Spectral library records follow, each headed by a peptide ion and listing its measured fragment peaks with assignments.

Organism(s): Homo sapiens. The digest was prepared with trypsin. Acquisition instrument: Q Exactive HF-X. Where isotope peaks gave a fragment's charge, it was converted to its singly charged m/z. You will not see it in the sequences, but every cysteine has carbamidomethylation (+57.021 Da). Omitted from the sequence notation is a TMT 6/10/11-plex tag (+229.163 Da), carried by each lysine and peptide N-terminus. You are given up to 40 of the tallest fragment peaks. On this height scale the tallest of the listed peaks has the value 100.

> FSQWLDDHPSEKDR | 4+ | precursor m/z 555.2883
102.055 5 imm E
110.071 100 imm H
120.081 12 imm F
136.076 6
159.092 32 imm W
175.119 15 y1
213.431 9
230.170 44 intact tag
237.168 6
248.180 6
345.197 10
376.275 41
377.239 11 b1
386.260 5
396.731 7
405.245 21
410.729 6
464.270 9 b2
473.329 13
475.784 9
481.298 6
490.319 23
564.335 5 a3
586.376 7
592.329 25 b3
603.403 28
618.381 6
664.328 10 y9^2
682.408 5
700.419 48
716.487 26
765.471 10
778.408 7 b4
826.402 12
829.571 6
837.478 40
960.531 42 y6
1097.590 21 y7
1109.661 55
1212.596 6
Conf.: very high

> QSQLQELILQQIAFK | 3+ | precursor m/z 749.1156
101.071 10 imm Q
102.055 4 imm E
110.071 7
120.081 21 imm F
136.076 21
175.119 12
199.181 4
227.103 4
230.170 25 intact tag
239.114 5
240.098 6 QE-H2O internal
242.150 14 QL internal
257.125 6 QQ internal
258.109 13 QE internal
353.182 6 LQE-H2O internal
358.229 5 b1
361.184 4
370.209 7 QLQ internal
371.194 4 LQE internal
376.276 43 y1
523.345 36 y2
573.320 23 b3
594.382 59 y3
628.342 13
629.345 23
686.404 37 b4
707.467 24 y4
734.393 5
814.463 30 b5
818.499 4 y5-NH3
835.525 10 y5
871.452 9
943.506 100 b6
963.583 6 y6
1056.589 53 b7
1076.668 4 y7
1169.673 19 b8
1282.757 5 b9
1391.716 6
1504.799 5
Conf.: very high

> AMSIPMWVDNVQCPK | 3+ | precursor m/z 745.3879
110.071 7
120.081 14
136.076 9
159.092 80 imm W
213.054 8
213.063 6
215.103 5 VD internal
229.101 8 PM internal
230.077 7 DN internal
230.170 60 intact tag
237.168 5 y2^2
248.180 5
258.160 7
301.207 9 b1
329.146 6 VDN internal
376.276 47 y1
414.291 6
415.180 10 PMW internal
432.247 7 b2
473.329 86 y2
489.360 6
501.269 8 b3-H2O
519.280 44 b3
604.369 15 a4
614.352 13 b4-H2O
629.275 7 PMWVD internal
632.362 100 b4
729.417 20 b5
761.418 19 y4
860.456 59 b6
1018.541 5 a7
1046.536 13 b7
1271.711 8
1401.756 8
1662.909 10
1759.918 5
2058.122 7
2076.135 31
2217.249 9
2234.269 38
Conf.: very high